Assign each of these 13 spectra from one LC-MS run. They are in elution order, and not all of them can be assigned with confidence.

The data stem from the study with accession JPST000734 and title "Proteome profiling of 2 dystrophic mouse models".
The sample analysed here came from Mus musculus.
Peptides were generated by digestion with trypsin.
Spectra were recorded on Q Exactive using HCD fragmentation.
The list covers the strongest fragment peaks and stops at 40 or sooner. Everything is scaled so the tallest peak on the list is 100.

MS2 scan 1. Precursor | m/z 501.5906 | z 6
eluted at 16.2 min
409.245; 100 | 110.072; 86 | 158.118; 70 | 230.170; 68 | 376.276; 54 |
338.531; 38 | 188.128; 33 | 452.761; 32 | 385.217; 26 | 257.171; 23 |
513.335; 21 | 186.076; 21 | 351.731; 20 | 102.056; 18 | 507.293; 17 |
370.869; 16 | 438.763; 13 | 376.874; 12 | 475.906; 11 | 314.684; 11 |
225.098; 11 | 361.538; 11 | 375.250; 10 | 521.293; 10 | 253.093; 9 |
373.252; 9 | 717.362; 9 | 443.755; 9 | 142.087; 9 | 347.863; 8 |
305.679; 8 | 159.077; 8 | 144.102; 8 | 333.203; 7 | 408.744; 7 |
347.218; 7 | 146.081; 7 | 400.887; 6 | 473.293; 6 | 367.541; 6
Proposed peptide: [TMT6plex]-K[TMT6plex]DDSHSAEDSEDEK[TMT6plex]DDHK[TMT6plex] with an M+1 precursor
Estimated confidence: probable
Modifications: a TMT 6/10/11-plex tag on the N-terminus, a TMT 6/10/11-plex tag on K1, a TMT 6/10/11-plex tag on K14 and a TMT 6/10/11-plex tag on K18; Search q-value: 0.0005; Species: Mus musculus; Precursor neutral mass: 3003.500 Da (M+1 peak)
Annotated peaks:
102.056,imm. E
110.072,imm. H
159.077,SA internal
225.098,SH internal
230.170,whole tag
253.093,DH internal
257.171,y(2)++
305.679,y(3)-H2O++
314.684,y(3)++
347.863,b(5)+++
351.731,b(2)++
376.276,y(1)+
376.874,b(6)+++
409.245,b(3)++
443.755,b(4)-H2O++
452.761,b(4)++
473.293,K[TMT6plex]D internal
513.335,y(2)+
521.293,b(5)++
717.362,DEK[TMT6plex]D internal

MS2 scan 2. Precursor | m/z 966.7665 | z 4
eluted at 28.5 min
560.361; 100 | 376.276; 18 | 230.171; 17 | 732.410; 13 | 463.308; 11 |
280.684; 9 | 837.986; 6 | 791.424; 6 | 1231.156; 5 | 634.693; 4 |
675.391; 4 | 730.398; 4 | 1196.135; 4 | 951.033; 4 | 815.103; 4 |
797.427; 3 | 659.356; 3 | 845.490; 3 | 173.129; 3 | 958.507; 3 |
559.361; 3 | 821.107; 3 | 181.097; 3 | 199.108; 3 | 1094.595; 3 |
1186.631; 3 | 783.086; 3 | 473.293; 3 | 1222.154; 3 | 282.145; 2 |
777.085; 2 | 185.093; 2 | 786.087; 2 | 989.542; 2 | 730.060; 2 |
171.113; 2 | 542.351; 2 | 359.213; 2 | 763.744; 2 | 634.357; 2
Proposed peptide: [TMT6plex]-EENK[TMT6plex]TQEK[TMT6plex]PEGTETTAPTTNGSLGDPSK[TMT6plex] with an M+1 precursor
Estimated confidence: probable
Close rivals: [TMT6plex]-EENK[TMT6plex]TQEK[TMT6plex]PEGTETTAPTTN[Deamidated]GSLGDPSK[TMT6plex], outside chance
The 1 Da shift has two readings: isotope or deamidation.
Modifications: a TMT 6/10/11-plex tag on the N-terminus, a TMT 6/10/11-plex tag on K4, a TMT 6/10/11-plex tag on K8 and a TMT 6/10/11-plex tag on K28; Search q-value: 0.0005; Species: Mus musculus; Precursor neutral mass: 3863.037 Da (M+1 peak)
Annotated peaks, taking the likeliest candidate:
171.113,LG internal
181.097,PT-H2O internal
185.093,PS internal
199.108,PT internal
230.171,whole tag
280.684,y(3)++
359.213,b(1)+
376.276,y(1)+
463.308,y(2)+
542.351,y(3)-H2O+
560.361,y(3)+
634.357,b(10)+++
634.693,b(10)+++ iso1
659.356,b(7)++
675.391,y(4)+
730.060,b(13)+++
730.398,b(13)+++ iso1
732.410,y(5)+
763.744,b(14)+++
797.427,b(15)+++
821.107,b(16)+++
837.986,b(8)++
845.490,y(6)+
951.033,b(10)++
989.542,y(8)+
1094.595,b(13)++
1186.631,y(10)-H2O+
1222.154,b(16)-H2O++
1231.156,b(16)++

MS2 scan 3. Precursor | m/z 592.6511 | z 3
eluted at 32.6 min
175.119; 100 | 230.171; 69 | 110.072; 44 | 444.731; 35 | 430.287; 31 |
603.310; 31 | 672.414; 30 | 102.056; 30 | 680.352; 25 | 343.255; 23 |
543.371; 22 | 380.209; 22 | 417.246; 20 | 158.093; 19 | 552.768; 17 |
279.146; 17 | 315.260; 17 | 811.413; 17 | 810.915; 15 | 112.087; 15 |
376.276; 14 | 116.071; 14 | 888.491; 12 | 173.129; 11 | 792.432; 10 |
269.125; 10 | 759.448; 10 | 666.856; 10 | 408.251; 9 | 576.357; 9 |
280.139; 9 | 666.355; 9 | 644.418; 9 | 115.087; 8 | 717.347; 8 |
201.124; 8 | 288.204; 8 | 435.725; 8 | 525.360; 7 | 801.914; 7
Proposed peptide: [TMT6plex]-ISLESEERGELER
Estimated confidence: secure
Modifications: a TMT 6/10/11-plex tag on the N-terminus; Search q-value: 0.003; Species: Mus musculus; Precursor neutral mass: 1774.931 Da
Annotated peaks:
102.056,imm. E
112.087,imm. R-NH3
158.093,y(1)-NH3+
173.129,SL-CO internal
175.119,y(1)+
201.124,SL internal
230.171,whole tag
315.260,a(1)+
343.255,b(1)+
380.209,y(6)++
417.246,y(3)+
430.287,b(2)+
435.725,y(7)-H2O++
444.731,y(7)++
525.360,b(3)-H2O+
543.371,b(3)+
552.768,y(9)++
603.310,y(5)+
644.418,a(4)+
672.414,b(4)+
680.352,b(10)++
717.347,y(12)++
759.448,b(5)+
888.491,b(6)+

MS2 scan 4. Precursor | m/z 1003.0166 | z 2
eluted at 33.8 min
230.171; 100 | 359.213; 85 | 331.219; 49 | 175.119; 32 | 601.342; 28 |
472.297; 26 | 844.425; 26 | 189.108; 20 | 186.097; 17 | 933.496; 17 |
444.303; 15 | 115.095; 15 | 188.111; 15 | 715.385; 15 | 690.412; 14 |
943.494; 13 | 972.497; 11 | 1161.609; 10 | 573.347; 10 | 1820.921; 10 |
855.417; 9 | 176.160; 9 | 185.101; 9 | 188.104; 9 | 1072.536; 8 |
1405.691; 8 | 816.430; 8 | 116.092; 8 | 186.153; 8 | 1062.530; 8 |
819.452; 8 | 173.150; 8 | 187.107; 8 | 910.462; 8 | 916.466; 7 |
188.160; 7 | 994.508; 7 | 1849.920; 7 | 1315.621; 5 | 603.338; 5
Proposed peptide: [TMT6plex]-ELENEEENEQK[TMT6plex]R
Estimated confidence: favoured
Precursor neutral mass: 2004.019 Da
Annotated peaks:
175.119,y(1)+
230.171,whole tag
331.219,a(1)+
359.213,b(1)+
444.303,a(2)+
472.297,b(2)+
573.347,a(3)+
601.342,b(3)+
715.385,b(4)+
816.430,a(5)+
844.425,b(5)+
994.508,precursor-NH3++
1161.609,y(7)+

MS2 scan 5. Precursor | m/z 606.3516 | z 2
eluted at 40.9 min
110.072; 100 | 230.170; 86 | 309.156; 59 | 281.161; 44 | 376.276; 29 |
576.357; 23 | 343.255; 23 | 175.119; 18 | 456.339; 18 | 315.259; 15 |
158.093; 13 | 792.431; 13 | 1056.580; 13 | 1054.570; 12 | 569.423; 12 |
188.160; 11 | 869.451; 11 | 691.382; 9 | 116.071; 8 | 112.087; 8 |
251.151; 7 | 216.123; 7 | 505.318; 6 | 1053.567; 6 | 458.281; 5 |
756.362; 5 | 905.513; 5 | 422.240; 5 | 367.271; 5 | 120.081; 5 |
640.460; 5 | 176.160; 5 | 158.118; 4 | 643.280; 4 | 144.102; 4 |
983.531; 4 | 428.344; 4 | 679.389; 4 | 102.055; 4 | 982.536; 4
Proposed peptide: [TMT6plex]-LLLAD[Dehydrated]ENGR
Estimated confidence: favoured
Close rivals: [TMT6plex]-LLLADE[Dehydrated]NGR, outside chance
These differ only in where the modification sits.
Species: Mus musculus; Precursor neutral mass: 1210.689 Da
Annotated peaks, taking the likeliest candidate:
102.055,imm. E
112.087,imm. R-NH3
158.093,y(1)-NH3+
175.119,y(1)+
230.170,whole tag
315.259,a(1)+
343.255,b(1)+
428.344,a(2)+
456.339,b(2)+
569.423,b(3)+
640.460,b(4)+
643.280,y(6)+
756.362,y(7)+
869.451,y(8)+

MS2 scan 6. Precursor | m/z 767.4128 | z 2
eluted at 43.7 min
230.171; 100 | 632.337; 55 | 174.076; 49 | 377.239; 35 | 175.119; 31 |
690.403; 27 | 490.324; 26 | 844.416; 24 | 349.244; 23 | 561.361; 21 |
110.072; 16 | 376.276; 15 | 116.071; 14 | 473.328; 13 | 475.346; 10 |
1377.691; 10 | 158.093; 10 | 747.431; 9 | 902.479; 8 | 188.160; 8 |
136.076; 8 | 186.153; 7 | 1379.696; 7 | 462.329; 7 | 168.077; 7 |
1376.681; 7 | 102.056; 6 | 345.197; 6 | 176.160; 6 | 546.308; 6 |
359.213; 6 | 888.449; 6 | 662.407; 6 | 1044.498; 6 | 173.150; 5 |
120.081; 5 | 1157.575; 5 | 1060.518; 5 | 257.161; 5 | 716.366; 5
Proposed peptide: [TMT6plex]-FLAEPDSAGE[Methyl]VR
Estimated confidence: probable
Modifications: a TMT 6/10/11-plex tag on the N-terminus and methylation on E10; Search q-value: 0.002; Species: Mus musculus; Precursor neutral mass: 1532.811 Da
Annotated peaks:
102.056,imm. E
120.081,imm. F
158.093,y(1)-NH3+
175.119,y(1)+
230.171,whole tag
257.161,y(2)-NH3+
349.244,a(1)+
377.239,b(1)+
462.329,a(2)+
490.324,b(2)+
561.361,b(3)+
632.337,y(6)+
662.407,a(4)+
690.403,b(4)+
844.416,y(8)+
902.479,b(6)+
1044.498,y(10)+
1157.575,y(11)+

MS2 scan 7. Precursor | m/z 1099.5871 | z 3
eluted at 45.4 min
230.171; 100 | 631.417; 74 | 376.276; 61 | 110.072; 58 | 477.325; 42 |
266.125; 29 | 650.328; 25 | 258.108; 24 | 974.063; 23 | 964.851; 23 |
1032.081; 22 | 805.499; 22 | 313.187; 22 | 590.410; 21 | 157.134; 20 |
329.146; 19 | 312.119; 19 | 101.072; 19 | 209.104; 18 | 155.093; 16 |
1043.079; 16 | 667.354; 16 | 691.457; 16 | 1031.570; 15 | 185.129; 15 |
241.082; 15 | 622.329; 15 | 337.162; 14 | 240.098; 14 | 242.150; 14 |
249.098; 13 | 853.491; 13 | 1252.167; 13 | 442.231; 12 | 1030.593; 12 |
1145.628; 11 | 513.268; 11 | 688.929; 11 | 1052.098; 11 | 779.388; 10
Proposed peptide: ALQEAHQQTLDDLQAEEDK[TMT6plex]VNTLTK[TMT6plex]
Estimated confidence: secure
Modifications: a TMT 6/10/11-plex tag on K19 and a TMT 6/10/11-plex tag on K25; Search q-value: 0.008; Precursor neutral mass: 3295.739 Da
Annotated peaks:
101.072,imm. Q
110.072,imm. H
157.134,a(2)+
185.129,b(2)+
209.104,AH internal
230.171,whole tag
240.098,QE-H2O internal
242.150,LQ internal
258.108,QE internal
266.125,HQ internal
313.187,b(3)+
329.146,QEA internal
337.162,AHQ internal
376.276,y(1)+
442.231,b(4)+
477.325,y(2)+
513.268,b(5)+
590.410,y(3)+
622.329,a(6)+
631.417,y(7)++
650.328,b(6)+
688.929,y(8)++
691.457,y(4)+
805.499,y(5)+
853.491,y(11)++
974.063,y(13)++
1031.570,y(14)++
1145.628,y(16)++

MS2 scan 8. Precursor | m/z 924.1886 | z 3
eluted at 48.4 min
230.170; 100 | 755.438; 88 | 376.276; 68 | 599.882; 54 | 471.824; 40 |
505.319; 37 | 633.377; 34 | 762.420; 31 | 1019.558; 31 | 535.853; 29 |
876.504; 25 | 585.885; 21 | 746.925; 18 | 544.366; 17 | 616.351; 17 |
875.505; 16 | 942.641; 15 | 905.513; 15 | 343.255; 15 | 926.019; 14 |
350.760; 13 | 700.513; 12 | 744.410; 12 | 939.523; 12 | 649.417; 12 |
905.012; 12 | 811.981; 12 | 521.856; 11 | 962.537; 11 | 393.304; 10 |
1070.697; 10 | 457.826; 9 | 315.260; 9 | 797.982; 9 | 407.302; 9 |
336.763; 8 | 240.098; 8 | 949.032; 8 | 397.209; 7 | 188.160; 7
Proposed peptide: [TMT6plex]-IK[TMT6plex]LEQQVD[Dehydrated]DLEGSLEQEK[TMT6plex]
Estimated confidence: uncertain
Close rivals: [TMT6plex]-IK[TMT6plex]LEQQVDD[Dehydrated]LEGSLEQEK[TMT6plex], uncertain
These differ only in where the modification sits.
Precursor neutral mass: 2769.544 Da
Annotated peaks, taking the likeliest candidate:
230.170,whole tag
315.260,a(1)+
343.255,b(1)+
350.760,b(2)++
376.276,y(1)+
407.302,b(3)++
471.824,b(4)++
505.319,y(2)+
535.853,b(5)++
599.882,b(6)++
616.351,y(3)-NH3+
633.377,y(3)+
649.417,b(7)++
700.513,b(2)+
744.410,y(4)-H2O+
746.925,b(9)-NH3++
755.438,b(9)++
762.420,y(4)+
811.981,b(10)++
875.505,y(5)+
876.504,b(11)++
905.012,b(12)++
905.513,b(12)++ iso1
939.523,b(13)-H2O++
942.641,b(4)+
962.537,y(6)+
1019.558,y(7)+
1070.697,b(5)+

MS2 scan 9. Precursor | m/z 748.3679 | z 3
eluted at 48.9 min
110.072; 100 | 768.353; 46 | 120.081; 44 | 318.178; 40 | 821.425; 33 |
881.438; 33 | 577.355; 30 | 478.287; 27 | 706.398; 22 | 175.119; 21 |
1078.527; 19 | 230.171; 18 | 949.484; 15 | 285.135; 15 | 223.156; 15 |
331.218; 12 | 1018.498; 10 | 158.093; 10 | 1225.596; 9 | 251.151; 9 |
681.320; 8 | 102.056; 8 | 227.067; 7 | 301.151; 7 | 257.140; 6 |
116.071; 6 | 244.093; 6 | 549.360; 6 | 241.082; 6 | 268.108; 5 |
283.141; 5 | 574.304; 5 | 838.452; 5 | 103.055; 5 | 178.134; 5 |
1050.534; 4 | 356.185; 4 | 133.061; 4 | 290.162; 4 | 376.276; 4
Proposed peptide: [TMT6plex]-TFVEDQEFHISSFEE[Methyl]R
Estimated confidence: probable
Modifications: a TMT 6/10/11-plex tag on the N-terminus and methylation on E15; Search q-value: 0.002; Species: Mus musculus; Precursor neutral mass: 2242.082 Da
Annotated peaks:
102.056,imm. E
110.072,imm. H
120.081,imm. F
158.093,y(1)-NH3+
175.119,y(1)+
223.156,HI-CO internal
230.171,whole tag
244.093,DQ internal
251.151,HI internal
257.140,FH-CO internal
285.135,FH internal
301.151,y(2)-NH3+
318.178,y(2)+
331.218,b(1)+
478.287,b(2)+
549.360,a(3)+
577.355,b(3)+
681.320,y(5)+
706.398,b(4)+
768.353,y(6)+
821.425,b(5)+
881.438,y(7)+
949.484,b(6)+
1018.498,y(8)+
1050.534,a(7)+
1078.527,b(7)+
1225.596,b(8)+

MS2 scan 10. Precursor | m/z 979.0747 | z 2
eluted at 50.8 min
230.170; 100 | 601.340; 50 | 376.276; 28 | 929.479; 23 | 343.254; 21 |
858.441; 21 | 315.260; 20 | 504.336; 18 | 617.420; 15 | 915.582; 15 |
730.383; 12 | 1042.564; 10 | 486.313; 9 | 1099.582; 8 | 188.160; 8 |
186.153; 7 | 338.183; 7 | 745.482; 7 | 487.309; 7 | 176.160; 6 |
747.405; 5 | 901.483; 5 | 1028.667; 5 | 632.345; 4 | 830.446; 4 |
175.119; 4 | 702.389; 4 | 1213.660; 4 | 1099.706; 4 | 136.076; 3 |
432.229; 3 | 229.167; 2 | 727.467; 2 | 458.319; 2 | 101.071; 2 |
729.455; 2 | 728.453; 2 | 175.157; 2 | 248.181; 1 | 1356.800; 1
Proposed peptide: [TMT6plex]-IE[Methyl]DEQAIGIQLQK[TMT6plex]
Estimated confidence: probable
Modifications: a TMT 6/10/11-plex tag on the N-terminus, methylation on E2 and a TMT 6/10/11-plex tag on K13; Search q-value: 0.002; Species: Mus musculus; Precursor neutral mass: 1956.135 Da
Annotated peaks:
101.071,imm. Q
230.170,whole tag
315.260,a(1)+
343.254,b(1)+
376.276,y(1)+
458.319,a(2)+
486.313,b(2)+
487.309,y(2)-NH3+
504.336,y(2)+
601.340,b(3)+
617.420,y(3)+
702.389,a(4)+
727.467,y(4)-H2O+
728.453,y(4)-NH3+
730.383,b(4)+
745.482,y(4)+
830.446,a(5)+
858.441,b(5)+
901.483,a(6)+
915.582,y(6)+
929.479,b(6)+
1028.667,y(7)+
1042.564,b(7)+
1099.582,b(8)+
1099.706,y(8)+
1356.800,y(10)+

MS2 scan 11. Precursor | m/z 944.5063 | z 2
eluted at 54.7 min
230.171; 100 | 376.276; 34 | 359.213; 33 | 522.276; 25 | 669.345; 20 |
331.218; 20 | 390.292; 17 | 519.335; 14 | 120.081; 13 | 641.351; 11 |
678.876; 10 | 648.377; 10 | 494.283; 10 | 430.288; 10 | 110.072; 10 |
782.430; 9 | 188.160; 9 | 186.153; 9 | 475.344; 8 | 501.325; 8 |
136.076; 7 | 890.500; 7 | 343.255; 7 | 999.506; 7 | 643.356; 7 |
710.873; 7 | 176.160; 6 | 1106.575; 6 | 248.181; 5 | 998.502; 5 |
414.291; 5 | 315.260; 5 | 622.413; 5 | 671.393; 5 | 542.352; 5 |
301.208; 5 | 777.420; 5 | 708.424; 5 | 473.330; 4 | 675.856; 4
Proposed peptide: [TMT6plex]-EYFLSEIEEE[Methyl]K[TMT6plex]
Estimated confidence: probable
Modifications: a TMT 6/10/11-plex tag on the N-terminus, methylation on E10 and a TMT 6/10/11-plex tag on K11; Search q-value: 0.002; Species: Mus musculus; Precursor neutral mass: 1886.998 Da
Annotated peaks:
120.081,imm. F
136.076,imm. Y
230.171,whole tag
331.218,a(1)+
359.213,b(1)+
376.276,y(1)+
494.283,a(2)+
501.325,y(2)-H2O+
519.335,y(2)+
522.276,b(2)+
641.351,a(3)+
648.377,y(3)+
669.345,b(3)+
777.420,y(4)+
782.430,b(4)+
890.500,y(5)+
998.502,b(6)+
1106.575,y(7)+

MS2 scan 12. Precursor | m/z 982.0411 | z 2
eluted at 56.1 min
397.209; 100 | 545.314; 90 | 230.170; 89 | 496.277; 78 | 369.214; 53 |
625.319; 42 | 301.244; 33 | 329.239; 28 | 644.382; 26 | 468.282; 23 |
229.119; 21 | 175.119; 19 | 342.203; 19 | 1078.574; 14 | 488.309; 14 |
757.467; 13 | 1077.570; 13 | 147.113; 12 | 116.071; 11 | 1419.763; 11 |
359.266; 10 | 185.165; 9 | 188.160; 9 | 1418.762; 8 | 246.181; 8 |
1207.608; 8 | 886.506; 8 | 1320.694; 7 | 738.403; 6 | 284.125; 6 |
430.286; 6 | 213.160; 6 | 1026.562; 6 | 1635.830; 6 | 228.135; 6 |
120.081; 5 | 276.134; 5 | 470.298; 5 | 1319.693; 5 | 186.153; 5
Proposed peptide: [TMT6plex]-VTDVIEGTE[Methyl]VQFQVR
Estimated confidence: favoured
Precursor neutral mass: 1962.068 Da
Annotated peaks:
120.081,imm. F
175.119,y(1)+
230.170,whole tag
301.244,a(1)+
329.239,b(1)+
342.203,VIE internal
430.286,b(2)+
545.314,b(3)+
644.382,b(4)+
757.467,b(5)+
886.506,b(6)+
1026.562,b(8)-H2O+
1077.570,y(9)+
1078.574,y(9)+ iso1
1319.693,y(11)+
1320.694,y(11)+ iso1
1418.762,y(12)+
1419.763,y(12)+ iso1

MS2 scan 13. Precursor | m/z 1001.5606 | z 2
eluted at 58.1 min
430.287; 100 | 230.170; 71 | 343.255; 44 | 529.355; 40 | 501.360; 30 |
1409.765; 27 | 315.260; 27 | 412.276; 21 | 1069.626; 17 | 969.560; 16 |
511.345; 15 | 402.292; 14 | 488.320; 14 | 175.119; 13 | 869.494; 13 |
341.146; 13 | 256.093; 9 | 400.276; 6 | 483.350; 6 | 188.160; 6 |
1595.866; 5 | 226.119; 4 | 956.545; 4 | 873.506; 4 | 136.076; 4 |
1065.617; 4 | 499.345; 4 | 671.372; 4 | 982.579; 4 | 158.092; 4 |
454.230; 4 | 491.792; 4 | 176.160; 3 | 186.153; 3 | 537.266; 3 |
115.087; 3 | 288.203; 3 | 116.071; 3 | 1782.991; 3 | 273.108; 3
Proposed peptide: [TMT6plex]-LSVPQDLM[Oxidation]IEE[Methyl]LSLR
Estimated confidence: uncertain
Close rivals: [TMT6plex]-LSVPQDLM[Oxidation]IE[Methyl]ELSLR, uncertain
These differ only in where the modification sits.
Species: Mus musculus; Precursor neutral mass: 2001.107 Da
Annotated peaks, taking the likeliest candidate:
158.092,y(1)-NH3+
175.119,y(1)+
226.119,PQ internal
230.170,whole tag
273.108,EE[Methyl] internal
288.203,y(2)+
315.260,a(1)+
341.146,PQD internal
343.255,b(1)+
402.292,a(2)+
412.276,b(2)-H2O+
430.287,b(2)+
454.230,PQDL internal
488.320,y(4)+
501.360,a(3)+
511.345,b(3)-H2O+
529.355,b(3)+
869.494,b(6)+
873.506,y(7)+
956.545,y(8)-CH4SO+
969.560,precursor-CH4SO++
982.579,b(7)+
1065.617,b(8)-CH4SO+
1069.626,y(9)-CH4SO+
1409.765,y(12)-CH4SO+
1595.866,y(14)-CH4SO+